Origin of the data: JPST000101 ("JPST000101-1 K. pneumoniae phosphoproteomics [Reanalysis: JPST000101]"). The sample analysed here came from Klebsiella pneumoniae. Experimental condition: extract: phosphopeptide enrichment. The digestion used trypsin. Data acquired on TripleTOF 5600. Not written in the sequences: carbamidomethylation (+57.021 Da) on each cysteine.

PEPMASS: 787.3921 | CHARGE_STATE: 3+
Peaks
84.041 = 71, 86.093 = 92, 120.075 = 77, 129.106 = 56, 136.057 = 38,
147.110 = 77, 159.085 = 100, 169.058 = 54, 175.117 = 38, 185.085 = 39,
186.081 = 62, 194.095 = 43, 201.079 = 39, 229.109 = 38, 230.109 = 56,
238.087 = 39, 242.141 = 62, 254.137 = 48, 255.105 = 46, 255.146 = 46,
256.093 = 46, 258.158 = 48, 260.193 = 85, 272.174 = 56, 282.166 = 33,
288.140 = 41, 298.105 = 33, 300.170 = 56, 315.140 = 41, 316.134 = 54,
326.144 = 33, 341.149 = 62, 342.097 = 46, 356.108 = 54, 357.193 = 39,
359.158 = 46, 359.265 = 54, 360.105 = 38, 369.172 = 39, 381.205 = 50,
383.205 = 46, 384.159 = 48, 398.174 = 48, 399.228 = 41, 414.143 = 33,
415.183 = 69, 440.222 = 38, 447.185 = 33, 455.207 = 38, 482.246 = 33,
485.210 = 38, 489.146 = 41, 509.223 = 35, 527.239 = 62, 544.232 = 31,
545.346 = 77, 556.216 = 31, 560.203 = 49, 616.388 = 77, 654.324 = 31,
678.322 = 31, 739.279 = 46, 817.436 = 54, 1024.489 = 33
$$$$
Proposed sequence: GQSAAEWLQTAEEDDIAWVIK
Match confidence: fairly confident
Elemental formula: C105H158N26O36
Calculated mass: 2359.1332 Da
Precursor error: +9.0 ppm
Share of listed intensity explained: 18%
Backbone bonds with an ion: 5 of 20
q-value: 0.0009
Protein match: Ribosomal RNA small subunit methyltransferase H (rsmH, A6T4M5)
Protein positions: 133-153
Observed mass: 2359.154 Da
Order not shown by the fragments: G1-E6, W7-I16, I20-K21
Fragment matches:
260.19,y2
359.27,y3
545.35,y4
616.39,y5
544.23,b6
169.06,b2-17
255.11,b3-18
256.09,b3-17
326.14,b4-18
398.17,b5-17